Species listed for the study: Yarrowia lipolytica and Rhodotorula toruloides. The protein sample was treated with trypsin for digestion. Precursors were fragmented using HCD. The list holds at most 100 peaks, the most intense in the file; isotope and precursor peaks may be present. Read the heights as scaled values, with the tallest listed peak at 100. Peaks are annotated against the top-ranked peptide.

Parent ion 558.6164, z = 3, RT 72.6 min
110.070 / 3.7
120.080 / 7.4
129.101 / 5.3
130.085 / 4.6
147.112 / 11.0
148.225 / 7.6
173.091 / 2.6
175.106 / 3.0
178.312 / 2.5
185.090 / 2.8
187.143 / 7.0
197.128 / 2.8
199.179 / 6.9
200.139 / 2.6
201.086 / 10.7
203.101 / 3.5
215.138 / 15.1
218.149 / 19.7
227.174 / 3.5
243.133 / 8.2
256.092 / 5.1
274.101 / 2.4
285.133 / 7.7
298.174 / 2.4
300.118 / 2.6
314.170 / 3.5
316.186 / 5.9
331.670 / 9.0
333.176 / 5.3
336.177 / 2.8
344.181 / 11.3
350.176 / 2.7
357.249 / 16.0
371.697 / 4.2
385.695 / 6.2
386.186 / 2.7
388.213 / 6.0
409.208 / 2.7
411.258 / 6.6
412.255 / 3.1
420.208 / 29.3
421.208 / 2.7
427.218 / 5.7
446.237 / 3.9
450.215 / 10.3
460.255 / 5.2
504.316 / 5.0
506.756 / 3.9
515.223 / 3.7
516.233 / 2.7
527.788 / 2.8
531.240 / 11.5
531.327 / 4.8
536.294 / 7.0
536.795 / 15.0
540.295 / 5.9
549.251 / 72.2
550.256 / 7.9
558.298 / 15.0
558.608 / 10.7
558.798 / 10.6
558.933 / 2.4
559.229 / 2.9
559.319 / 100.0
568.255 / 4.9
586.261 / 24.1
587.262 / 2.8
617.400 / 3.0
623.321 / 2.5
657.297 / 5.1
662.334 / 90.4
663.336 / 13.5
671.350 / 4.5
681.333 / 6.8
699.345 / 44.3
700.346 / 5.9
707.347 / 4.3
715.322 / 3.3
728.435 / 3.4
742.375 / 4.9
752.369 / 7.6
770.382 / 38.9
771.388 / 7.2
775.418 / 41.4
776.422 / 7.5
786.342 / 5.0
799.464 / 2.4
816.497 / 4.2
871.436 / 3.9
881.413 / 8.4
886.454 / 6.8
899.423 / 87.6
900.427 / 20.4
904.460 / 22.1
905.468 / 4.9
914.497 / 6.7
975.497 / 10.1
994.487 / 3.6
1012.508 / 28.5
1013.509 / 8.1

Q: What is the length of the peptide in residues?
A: It contains 15 residues.

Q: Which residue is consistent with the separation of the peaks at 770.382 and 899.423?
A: The two peaks differ by 129.041; this matches glutamate (E), residue mass 129.043.

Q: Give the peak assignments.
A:
147.112	y1
218.149	y2
333.176	y3
420.208	y4
549.251	y5
662.334	y6
331.670	y6 2+
775.418	y7
388.213	y7 2+
904.460	y8
975.497	y9
285.133	b2
386.186	b3
515.223	b4
586.261	b5
699.345	b6
350.176	b6 2+
770.382	b7
385.695	b7 2+
899.423	b8
450.215	b8 2+
1012.508	b9
506.756	b9 2+
129.101	y1-H2O
130.085	y1-NH3
200.139	y2-H2O
531.240	y5-H2O
886.454	y8-H2O
568.255	b5-H2O
681.333	b6-H2O
752.369	b7-H2O
881.413	b8-H2O
671.350	a6
173.091	int(EA-CO)
199.179	int(LL-CO)
201.086	int(EA)
215.138	int(EL-CO)
227.174	int(LL)
243.133	int(EL)
256.092	int(SDA-H2O)
274.101	int(SDA)
314.170	int(EAL)
110.070	H immonium
120.080	F immonium
421.208	y4 isotope
550.256	y5 isotope
587.262	b5 isotope
663.336	y6 isotope
700.346	b6 isotope
771.388	b7 isotope
776.422	y7 isotope
900.427	b8 isotope
905.468	y8 isotope
1013.509	b9 isotope

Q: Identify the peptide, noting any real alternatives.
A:
1. FHTEALAELLESDAK, 0.98

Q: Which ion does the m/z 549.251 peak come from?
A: The ion at m/z 549.251 is y5, corresponding to the last 5 residues (ESDAK), charge 1+.

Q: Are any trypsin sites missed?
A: No.

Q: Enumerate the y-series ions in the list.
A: y1, y2, y3, y4, y5, y6, y7, y8 and y9.